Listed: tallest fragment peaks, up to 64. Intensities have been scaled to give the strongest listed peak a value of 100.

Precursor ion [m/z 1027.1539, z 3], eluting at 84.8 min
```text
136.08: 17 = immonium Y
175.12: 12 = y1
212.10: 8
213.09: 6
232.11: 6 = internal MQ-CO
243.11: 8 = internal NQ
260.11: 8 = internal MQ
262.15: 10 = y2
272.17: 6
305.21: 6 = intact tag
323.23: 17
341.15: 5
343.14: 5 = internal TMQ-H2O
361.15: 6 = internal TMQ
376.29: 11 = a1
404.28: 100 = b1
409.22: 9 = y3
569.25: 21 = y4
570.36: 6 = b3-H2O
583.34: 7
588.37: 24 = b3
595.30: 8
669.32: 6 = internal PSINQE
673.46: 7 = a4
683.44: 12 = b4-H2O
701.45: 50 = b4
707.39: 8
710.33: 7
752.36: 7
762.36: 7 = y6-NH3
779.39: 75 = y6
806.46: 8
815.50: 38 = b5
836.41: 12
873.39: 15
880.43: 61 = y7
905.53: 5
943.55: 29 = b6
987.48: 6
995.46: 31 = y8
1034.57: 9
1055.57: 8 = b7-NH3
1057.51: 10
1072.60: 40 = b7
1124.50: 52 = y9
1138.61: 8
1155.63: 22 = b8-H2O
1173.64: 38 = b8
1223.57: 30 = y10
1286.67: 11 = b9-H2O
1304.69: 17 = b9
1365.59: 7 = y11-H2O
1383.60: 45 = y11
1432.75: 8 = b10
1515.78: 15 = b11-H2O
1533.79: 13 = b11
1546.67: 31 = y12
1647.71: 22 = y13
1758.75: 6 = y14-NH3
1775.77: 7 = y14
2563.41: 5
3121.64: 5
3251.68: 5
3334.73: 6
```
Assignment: (+304.21)-VPSINQETMQTYC(+57.02)VEDTPIC(+57.02)FSR
Probability: 99%
Modifications: a TMTpro tag on the N-terminus, carbamidomethylation on C13 and carbamidomethylation on C20 | Explained intensity: 84% | Backbone bonds with an ion: 20 of 22 | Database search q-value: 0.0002 | Taxon: Rattus norvegicus | Precursor neutral mass: 3078.440 Da | Stretches of unproven order: P2-S3, P18-I19

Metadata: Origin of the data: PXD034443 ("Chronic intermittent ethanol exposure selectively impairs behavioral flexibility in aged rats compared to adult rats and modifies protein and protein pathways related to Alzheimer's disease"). Material from Rattus norvegicus was analysed. The sample: material: hippocampus; time: young adult (8 weeks old at start); tmt mix: ethanol gavage and water gavage rats; fraction: 22. The peptides result from digestion with trypsin. Instrument for these spectra: Q Exactive HF.